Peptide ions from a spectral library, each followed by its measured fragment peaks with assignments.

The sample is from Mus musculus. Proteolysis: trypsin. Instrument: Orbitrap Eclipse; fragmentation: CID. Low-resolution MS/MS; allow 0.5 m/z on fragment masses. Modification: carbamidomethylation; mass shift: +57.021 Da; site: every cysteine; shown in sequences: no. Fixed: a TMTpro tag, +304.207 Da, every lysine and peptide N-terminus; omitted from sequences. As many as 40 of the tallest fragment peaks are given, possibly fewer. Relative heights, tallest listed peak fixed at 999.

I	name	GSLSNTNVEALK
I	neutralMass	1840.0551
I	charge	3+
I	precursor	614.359
MZ|abundance|Ion
451.34|759|y1
452.45|140|y1 M+1
453.38|48|
490.30|65|
521.43|42|
539.59|497|b8 2+ or y7 2+
548.41|60|
549.91|77|
564.35|281|y2
565.51|103|y2 M+1
566.54|47|
581.29|44|
582.65|349|
596.45|74|
597.45|75|
603.42|97|
604.31|180|b9 2+
606.10|167|
609.07|41|
631.18|112|
635.37|95|y3
636.31|76|
639.50|661|b10 2+
640.54|219|
669.50|74|
687.46|49|
696.31|999|b11 2+
764.48|119|y4
765.36|66|y4 M+1
766.19|142|
766.96|48|
841.32|67|
841.96|48|
843.31|70|
844.17|84|
1067.56|69|
1068.63|56|
1071.59|55|
1072.50|41|
1073.58|71|
Est. probability: 99%